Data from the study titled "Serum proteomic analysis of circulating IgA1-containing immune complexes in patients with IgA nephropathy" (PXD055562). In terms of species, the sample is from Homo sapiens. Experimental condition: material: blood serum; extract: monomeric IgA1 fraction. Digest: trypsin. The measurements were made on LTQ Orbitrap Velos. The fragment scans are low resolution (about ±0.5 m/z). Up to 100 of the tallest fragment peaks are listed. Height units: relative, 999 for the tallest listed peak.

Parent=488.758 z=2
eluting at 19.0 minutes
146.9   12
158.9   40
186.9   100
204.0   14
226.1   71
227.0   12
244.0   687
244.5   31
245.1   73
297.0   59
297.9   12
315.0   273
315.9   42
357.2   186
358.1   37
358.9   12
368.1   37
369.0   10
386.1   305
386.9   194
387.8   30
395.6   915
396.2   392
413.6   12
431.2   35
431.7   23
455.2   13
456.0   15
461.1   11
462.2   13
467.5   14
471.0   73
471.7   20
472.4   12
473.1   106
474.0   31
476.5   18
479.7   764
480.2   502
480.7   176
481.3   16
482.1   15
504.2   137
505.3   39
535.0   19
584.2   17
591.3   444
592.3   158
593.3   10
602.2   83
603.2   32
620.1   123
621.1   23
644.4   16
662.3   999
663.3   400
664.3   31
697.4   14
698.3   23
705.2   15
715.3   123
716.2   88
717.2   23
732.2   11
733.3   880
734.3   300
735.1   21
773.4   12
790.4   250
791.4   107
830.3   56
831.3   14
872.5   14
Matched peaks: 662.3 is y6+, 733.3 is y7+, 479.7 is prec-H2O++, 244.0 is b2+, 591.3 is y5+, 663.3 is y6+ isotope, 386.1 is b4+, 734.3 is y7+ isotope, 315.0 is b3+, 357.2 is y3-H2O+, 592.3 is y5+ isotope, 504.2 is y4+, 715.3 is y7-H2O+, 473.1 is b5+, 602.2 is b6+, 226.1 is b2-H2O+, 297.0 is b3-H2O+, 505.3 is y4+ isotope, 368.1 is b4-H2O+, 431.2 is y8++, 603.2 is b6+ isotope, 474.0 is b5+ isotope, 369.0 is b4-H2O+ isotope
Match: DKAASESIR
Probability: 98%
Modified residues: none | Backbone bonds with an ion: 6 of 8 | Protein: Lysosomal-trafficking regulator (LYST, Q99698) | Residues: 3007-3015 | Organism: Homo sapiens | Order taken from the database: S7-R9